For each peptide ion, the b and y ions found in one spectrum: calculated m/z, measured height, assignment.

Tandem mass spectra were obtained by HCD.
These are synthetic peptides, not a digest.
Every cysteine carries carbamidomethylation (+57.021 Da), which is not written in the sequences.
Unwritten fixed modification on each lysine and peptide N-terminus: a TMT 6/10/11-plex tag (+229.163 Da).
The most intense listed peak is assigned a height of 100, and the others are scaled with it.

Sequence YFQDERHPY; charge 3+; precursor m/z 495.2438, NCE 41
mz = 783.387; relInt = 100; ion = b4+
mz = 393.234; relInt = 97; ion = b1+
mz = 279.134; relInt = 90; ion = y2+
mz = 534.769; relInt = 55; ion = b6++
mz = 540.302; relInt = 47; ion = b2+
mz = 912.430; relInt = 39; ion = b5+
mz = 668.361; relInt = 23; ion = b3+
mz = 701.337; relInt = 12; ion = y5+
mz = 182.081; relInt = 10; ion = y1+
mz = 816.363; relInt = 8; ion = y6+
mz = 572.294; relInt = 6; ion = y4+
mz = 1068.531; relInt = 6; ion = b6+
mz = 603.299; relInt = 4; ion = b7++
mz = 416.193; relInt = 3; ion = y3+
mz = 944.422; relInt = 3; ion = y7+
mz = 351.172; relInt = 2; ion = y5++
mz = 1091.490; relInt = 2; ion = y8+

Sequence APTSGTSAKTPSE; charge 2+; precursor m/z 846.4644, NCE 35
mz = 301.207; relInt = 100; ion = b1+
mz = 680.895; relInt = 35; ion = b10++
mz = 630.372; relInt = 25; ion = b9++
mz = 332.145; relInt = 12; ion = y3+
mz = 1391.722; relInt = 10; ion = y12+
mz = 696.364; relInt = 8; ion = y12++
mz = 790.451; relInt = 7; ion = y5+
mz = 772.938; relInt = 6; ion = b12++
mz = 433.193; relInt = 5; ion = y4+
mz = 499.308; relInt = 5; ion = b3+
mz = 586.340; relInt = 5; ion = b4+
mz = 831.441; relInt = 5; ion = b7+
mz = 861.488; relInt = 4; ion = y6+
mz = 902.478; relInt = 4; ion = b8+
mz = 948.520; relInt = 4; ion = y7+
mz = 1106.589; relInt = 4; ion = y9+
mz = 235.092; relInt = 3; ion = y2+
mz = 398.260; relInt = 3; ion = b2+
mz = 744.409; relInt = 3; ion = b6+
mz = 1193.621; relInt = 3; ion = y10+
mz = 643.361; relInt = 2; ion = b5+
mz = 1049.568; relInt = 2; ion = y8+
mz = 1294.669; relInt = 2; ion = y11+
mz = 1259.736; relInt = 1; ion = b9+

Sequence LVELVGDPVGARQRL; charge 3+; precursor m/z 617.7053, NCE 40
mz = 448.775; relInt = 100; ion = y8++
mz = 571.365; relInt = 26; ion = b3+
mz = 343.254; relInt = 19; ion = b1+
mz = 684.449; relInt = 16; ion = b4+
mz = 442.323; relInt = 14; ion = b2+
mz = 955.566; relInt = 14; ion = b7+
mz = 572.363; relInt = 7; ion = y4+
mz = 782.456; relInt = 5; ion = b13++
mz = 896.542; relInt = 4; ion = y8+
mz = 350.714; relInt = 2; ion = y6++
mz = 400.248; relInt = 2; ion = y7++
mz = 416.262; relInt = 2; ion = y3+
mz = 840.539; relInt = 2; ion = b6+
mz = 288.203; relInt = 1; ion = y2+
mz = 700.421; relInt = 1; ion = y6+
mz = 754.931; relInt = 1; ion = y14++

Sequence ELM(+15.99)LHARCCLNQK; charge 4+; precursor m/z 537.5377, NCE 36
mz = 376.276; relInt = 100; ion = y1+
mz = 639.834; relInt = 79; ion = y8++
mz = 504.334; relInt = 69; ion = y2+
mz = 618.377; relInt = 60; ion = y3+
mz = 472.297; relInt = 59; ion = b2+
mz = 708.364; relInt = 48; ion = y9++
mz = 472.896; relInt = 36; ion = b9+++
mz = 619.332; relInt = 36; ion = b3+
mz = 359.213; relInt = 26; ion = b1+
mz = 732.416; relInt = 23; ion = b4+
mz = 548.605; relInt = 16; ion = b11+++
mz = 765.383; relInt = 16; ion = b10++
mz = 472.578; relInt = 15; ion = y9+++
mz = 764.906; relInt = 15; ion = y10++
mz = 822.405; relInt = 15; ion = b11++
mz = 604.315; relInt = 12; ion = y7++
mz = 628.826; relInt = 9; ion = b8++
mz = 435.241; relInt = 8; ion = b5++
mz = 731.461; relInt = 5; ion = y4+
mz = 366.209; relInt = 3; ion = b7+++
mz = 470.760; relInt = 3; ion = b6++
mz = 252.671; relInt = 2; ion = y2++
mz = 419.553; relInt = 2; ion = b8+++